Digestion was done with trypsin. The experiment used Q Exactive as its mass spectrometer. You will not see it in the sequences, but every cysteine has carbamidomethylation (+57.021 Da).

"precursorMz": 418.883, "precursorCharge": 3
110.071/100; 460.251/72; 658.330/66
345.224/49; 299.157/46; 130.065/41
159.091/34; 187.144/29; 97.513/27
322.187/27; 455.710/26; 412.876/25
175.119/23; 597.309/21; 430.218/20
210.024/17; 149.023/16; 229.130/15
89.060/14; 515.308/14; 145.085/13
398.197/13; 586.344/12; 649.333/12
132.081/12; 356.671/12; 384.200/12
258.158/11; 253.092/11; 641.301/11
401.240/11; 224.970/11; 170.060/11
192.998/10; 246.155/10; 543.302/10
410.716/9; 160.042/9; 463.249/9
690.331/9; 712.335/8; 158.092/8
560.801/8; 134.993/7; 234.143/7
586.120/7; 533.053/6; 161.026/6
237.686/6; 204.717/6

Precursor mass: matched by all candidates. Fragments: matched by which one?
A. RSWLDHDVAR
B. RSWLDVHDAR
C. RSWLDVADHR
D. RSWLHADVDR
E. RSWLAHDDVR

A, which is RSWLDHDVAR. Matching b and y ions: 13 for A, 9 for B, 8 for C, 5 for D and 6 for E.

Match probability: 99%
Interpreted peaks:
- y1, 175.119
- y2, 246.155
- y3, 345.224
- y4, 460.251
- y5, 597.309
- y5²⁺, 299.157
- y6, 712.335
- y6²⁺, 356.671
- b3, 430.218
- b4, 543.302
- b5, 658.330
- b6²⁺, 398.197
- b7²⁺, 455.710
- y1-NH3, 158.092
- y2-NH3, 229.130
- b5-NH3, 641.301
- a4, 515.308
- parent-H2O³⁺, 412.876
- internal-DH, 253.092
- H immonium, 110.071
- W immonium, 159.091